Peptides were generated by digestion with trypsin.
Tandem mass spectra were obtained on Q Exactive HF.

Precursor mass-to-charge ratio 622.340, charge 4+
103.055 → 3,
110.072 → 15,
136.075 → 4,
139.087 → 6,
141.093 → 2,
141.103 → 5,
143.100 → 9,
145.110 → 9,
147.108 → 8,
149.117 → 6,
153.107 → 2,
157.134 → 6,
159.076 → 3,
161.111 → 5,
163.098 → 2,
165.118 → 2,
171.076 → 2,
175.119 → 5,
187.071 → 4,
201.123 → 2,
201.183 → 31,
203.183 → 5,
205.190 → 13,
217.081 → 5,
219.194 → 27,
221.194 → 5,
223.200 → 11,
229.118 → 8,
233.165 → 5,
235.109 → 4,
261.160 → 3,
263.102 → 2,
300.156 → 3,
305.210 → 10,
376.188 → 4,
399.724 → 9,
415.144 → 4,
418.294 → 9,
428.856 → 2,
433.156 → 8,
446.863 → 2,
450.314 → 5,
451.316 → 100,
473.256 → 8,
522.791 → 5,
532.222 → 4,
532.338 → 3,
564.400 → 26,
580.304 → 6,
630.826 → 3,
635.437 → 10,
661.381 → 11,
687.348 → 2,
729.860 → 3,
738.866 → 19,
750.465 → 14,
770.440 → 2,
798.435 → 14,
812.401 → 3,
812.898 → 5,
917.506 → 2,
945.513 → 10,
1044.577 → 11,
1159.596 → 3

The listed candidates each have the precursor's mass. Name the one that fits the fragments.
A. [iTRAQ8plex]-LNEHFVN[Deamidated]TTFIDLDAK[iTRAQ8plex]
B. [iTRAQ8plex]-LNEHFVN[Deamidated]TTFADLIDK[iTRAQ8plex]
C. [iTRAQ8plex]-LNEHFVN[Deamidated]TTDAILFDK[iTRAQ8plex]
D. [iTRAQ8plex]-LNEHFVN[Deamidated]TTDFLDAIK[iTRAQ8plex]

Answer: D, [iTRAQ8plex]-LNEHFVN[Deamidated]TTDFLDAIK[iTRAQ8plex].

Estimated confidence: near certain
Assignments: 451.316 = y(1), 564.400 = y(2), 635.437 = y(3), 750.465 = y(4), 418.294 = b(1), 532.338 = b(2), 661.381 = b(3), 798.435 = b(4), 399.724 = b(4)(2+), 945.513 = b(5), 473.256 = b(5)(2+), 1044.577 = b(6), 522.791 = b(6)(2+), 1159.596 = b(7), 580.304 = b(7)(2+), 630.826 = b(8)(2+), 738.866 = b(10)(2+), 812.401 = b(11)(2+), 729.860 = b(10)-H2O(2+), 770.440 = a(4), 917.506 = a(5), 159.076 = DA-CO internal, 187.071 = DA internal, 201.123 = LD-CO internal, 217.081 = N[Deamidated]T internal, 229.118 = LD internal, 233.165 = FL-CO internal, 235.109 = DF-CO internal, 261.160 = FL internal, 263.102 = DF internal, 300.156 = LDA internal, 376.188 = DFL internal, 433.156 = N[Deamidated]TTD internal, 110.072 = imm H, 305.210 = whole tag, 812.898 = b(11)(2+) isotope